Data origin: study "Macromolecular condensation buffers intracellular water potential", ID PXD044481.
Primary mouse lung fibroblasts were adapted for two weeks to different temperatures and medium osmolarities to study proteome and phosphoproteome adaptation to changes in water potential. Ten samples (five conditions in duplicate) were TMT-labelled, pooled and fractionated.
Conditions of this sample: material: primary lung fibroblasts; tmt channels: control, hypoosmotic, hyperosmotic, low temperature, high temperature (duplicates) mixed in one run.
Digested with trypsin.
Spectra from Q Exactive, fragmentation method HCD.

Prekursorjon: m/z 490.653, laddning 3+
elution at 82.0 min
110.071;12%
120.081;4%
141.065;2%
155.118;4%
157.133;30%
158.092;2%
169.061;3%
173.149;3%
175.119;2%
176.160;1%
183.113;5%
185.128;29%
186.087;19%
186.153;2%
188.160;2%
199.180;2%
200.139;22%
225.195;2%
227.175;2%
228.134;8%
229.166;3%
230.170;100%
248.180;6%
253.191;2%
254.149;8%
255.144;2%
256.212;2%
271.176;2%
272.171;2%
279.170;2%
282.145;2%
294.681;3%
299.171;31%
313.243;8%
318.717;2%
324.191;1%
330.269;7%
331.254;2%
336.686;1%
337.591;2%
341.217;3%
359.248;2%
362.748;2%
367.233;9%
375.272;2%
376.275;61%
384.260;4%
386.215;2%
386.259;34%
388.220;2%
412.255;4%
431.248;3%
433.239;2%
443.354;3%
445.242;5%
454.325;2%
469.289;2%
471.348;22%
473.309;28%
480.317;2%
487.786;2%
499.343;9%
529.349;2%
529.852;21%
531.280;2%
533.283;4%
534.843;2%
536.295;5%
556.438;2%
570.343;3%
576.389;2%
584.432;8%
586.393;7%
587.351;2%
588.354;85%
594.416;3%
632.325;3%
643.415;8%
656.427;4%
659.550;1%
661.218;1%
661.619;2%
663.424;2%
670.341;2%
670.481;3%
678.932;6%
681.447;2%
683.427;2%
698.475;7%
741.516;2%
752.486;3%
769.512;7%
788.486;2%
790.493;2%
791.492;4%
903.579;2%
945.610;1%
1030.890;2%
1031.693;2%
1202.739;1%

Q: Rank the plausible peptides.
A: IANLLK(+229.16)PDK(+229.16) [99%]

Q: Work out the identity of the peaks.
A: 157.133 = a2, 158.092 = int AN-CO, 185.128 = b2, 186.087 = int AN, 199.180 = int LL-CO, 200.139 = int NL-CO, 227.175 = int LL, 228.134 = int NL, 230.170 = intact tag, 271.176 = a3, 282.145 = b3-NH3, 294.681 = y3^2, 299.171 = b3, 341.217 = int NLL, 359.248 = y1-NH3, 376.275 = y1, 384.260 = a4, 412.255 = b4, 443.354 = int LK(+229.16)-CO, 471.348 = int LK(+229.16), 473.309 = y4^2, 529.852 = y5^2, 570.343 = y3-H2O, 584.432 = int LLK(+229.16), 586.393 = y6^2, 588.354 = y3, 643.415 = y7^2, 678.932 = y8^2, 683.427 = int LK(+229.16)PD, 698.475 = int NLLK(+229.16), 945.610 = y4

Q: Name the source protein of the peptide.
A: Retinol-binding protein 1 (Rbp1, Q00915), residues 33 to 41.

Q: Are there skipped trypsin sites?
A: No missed sites.

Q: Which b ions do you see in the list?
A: b2, b3 and b4.